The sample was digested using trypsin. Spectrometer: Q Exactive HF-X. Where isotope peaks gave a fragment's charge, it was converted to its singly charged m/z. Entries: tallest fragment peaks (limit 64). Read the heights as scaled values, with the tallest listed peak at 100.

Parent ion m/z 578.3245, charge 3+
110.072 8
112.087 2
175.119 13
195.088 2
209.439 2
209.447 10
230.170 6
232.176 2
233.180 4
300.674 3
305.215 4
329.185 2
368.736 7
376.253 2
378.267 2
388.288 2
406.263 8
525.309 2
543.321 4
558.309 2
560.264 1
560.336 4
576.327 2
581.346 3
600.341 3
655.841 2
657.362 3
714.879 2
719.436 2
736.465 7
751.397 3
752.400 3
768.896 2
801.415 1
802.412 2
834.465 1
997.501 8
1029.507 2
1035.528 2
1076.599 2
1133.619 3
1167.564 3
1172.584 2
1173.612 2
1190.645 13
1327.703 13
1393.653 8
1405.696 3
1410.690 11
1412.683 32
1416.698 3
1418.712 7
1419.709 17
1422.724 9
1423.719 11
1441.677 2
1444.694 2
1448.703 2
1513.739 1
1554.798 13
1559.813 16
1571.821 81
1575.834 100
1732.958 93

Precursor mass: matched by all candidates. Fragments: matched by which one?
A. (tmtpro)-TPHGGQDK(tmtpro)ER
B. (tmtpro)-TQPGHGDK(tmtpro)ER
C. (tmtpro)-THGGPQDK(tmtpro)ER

Result: C, (tmtpro)-THGGPQDK(tmtpro)ER.

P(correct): 99%
Interpreted peaks:
p	1732.958
y8	1190.645
y1	175.119
y9	1327.703
b7	997.501
b1	406.263
imm(H)	110.072
y3	736.465
y3(2+)	368.736
intact tag	305.215
b2	543.321
b3	600.341
b4	657.362
y7	1133.619
b3(2+)	300.674
b4(2+)	329.185
imm(R-NH3)	112.087
y8-NH3	1173.612
a1	378.267
b2-H2O	525.309
y6	1076.599
y7-H2O(2+)	558.309
y3-NH3	719.436
y9-NH3(2+)	655.841
y4-NH3	834.465